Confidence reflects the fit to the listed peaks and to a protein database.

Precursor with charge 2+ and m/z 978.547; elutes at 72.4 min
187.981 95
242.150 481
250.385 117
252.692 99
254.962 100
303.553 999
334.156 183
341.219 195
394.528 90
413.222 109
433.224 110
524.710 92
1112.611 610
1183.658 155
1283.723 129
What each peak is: 1112.611 y11 | 1183.658 y12 | 242.150 b2 | 341.219 b3 | 334.156 internal-FW | 433.224 internal-VFW
Assignment: IQVFWVAPPAGTGC(+57.02)VILK, probability 0.60; something unlisted, probability 0.40

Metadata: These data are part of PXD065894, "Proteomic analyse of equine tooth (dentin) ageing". The sample was sourced from Equus caballus. Sample conditions: material: dentin. Proteolysis: trypsin. Measurements were performed with Q Exactive HF as the instrument.